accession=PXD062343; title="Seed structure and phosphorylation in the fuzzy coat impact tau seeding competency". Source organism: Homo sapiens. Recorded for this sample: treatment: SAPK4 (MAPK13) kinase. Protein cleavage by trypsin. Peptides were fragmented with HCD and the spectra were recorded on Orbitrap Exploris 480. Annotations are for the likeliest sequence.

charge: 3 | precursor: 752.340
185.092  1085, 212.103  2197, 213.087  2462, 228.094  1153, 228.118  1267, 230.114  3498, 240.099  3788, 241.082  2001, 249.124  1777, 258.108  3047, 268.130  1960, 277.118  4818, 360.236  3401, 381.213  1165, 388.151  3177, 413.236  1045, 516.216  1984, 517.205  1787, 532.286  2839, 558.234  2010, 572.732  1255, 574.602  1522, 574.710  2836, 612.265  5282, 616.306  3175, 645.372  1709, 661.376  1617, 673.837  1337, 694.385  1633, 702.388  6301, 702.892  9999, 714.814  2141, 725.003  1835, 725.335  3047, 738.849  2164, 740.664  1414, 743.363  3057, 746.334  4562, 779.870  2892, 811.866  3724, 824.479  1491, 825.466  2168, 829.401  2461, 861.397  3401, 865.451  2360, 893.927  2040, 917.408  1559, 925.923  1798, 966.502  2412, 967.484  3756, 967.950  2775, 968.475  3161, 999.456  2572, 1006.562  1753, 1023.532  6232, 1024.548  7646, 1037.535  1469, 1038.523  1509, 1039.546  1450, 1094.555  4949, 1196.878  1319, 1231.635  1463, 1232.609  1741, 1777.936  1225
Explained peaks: 360.236 = y2 | 532.286 = y4 | 645.372 = y5 | 702.388 = y6 | 865.451 = y7 | 966.502 = y8 | 1023.532 = y9 | 1094.555 = y10 | 1231.635 = y11 | 616.306 = y11++ | 673.837 = y12++ | 811.866 = y14++ | 861.397 = y15++ | 925.923 = y16++ | 999.456 = y17++ | 258.108 = b2 | 779.870 = y14-CH4SO++ | 829.401 = y15-CH4SO++ | 893.927 = y16-CH4SO++ | 917.408 = y16-NH3++ | 240.099 = b2-H2O | 241.082 = b2-NH3 | 388.151 = b3-NH3 | 516.216 = b4-H2O | 230.114 = a2 | 746.334 = precursor-H2O+++ | 249.124 = int. EF-CO | 277.118 = int. EF
Rank 1: QEFEVM[Oxidation]EDHAGTYGLGDRK[Carbamidomethyl]
Match probability: 50%
Other candidates: QEFEVM[Oxidation]EDHAGTYGLGD[Carbamidomethyl]RK 10%
Positional isomers that this scan does not fully resolve.
Measured neutral mass: 2253.998 Da